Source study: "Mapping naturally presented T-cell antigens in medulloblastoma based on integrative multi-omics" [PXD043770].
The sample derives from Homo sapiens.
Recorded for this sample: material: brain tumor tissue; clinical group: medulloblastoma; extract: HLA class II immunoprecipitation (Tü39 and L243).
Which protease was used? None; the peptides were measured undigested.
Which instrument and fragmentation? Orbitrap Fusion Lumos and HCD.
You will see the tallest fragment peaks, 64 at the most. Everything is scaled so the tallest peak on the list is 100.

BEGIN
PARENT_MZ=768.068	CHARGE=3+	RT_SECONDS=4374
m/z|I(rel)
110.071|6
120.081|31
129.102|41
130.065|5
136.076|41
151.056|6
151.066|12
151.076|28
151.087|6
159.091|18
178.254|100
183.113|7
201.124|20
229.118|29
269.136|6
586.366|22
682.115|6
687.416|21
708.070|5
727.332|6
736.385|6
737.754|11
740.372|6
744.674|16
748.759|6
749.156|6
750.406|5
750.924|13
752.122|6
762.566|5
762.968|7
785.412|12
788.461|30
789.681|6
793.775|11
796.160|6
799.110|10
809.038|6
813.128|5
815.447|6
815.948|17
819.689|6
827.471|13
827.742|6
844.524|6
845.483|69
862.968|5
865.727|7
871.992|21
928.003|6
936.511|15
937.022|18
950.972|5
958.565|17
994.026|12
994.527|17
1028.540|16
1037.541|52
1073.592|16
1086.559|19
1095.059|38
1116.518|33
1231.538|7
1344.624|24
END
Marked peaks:
y5: 586.366
y6: 687.416
y7: 788.461
y8: 845.483
y9: 958.565
y10: 1073.592
y14²⁺: 750.924
y15²⁺: 815.447
y16²⁺: 871.992
y17²⁺: 936.511
y18²⁺: 994.026
y19²⁺: 1037.541
y20²⁺: 1095.059
b2: 229.118
b10: 1116.518
b12: 1344.624
y8-H2O: 827.471
y17-NH3²⁺: 928.003
y19-H2O²⁺: 1028.540
a2: 201.124
y18²⁺ isotope: 994.527
Proposed sequence: LDSDELERTGIDLGTTGRLQL (high, 99%)
Molecular formula: C96H164N28O37 | Monoisotopic mass: 2301.1812 Da | Matched intensity: 47% | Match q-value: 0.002 | Source protein: RNA-binding protein 39 (RBM39, Q14498) | Position in protein: 339-359 | Residues the ladder does not order: R8-G10, G17-L21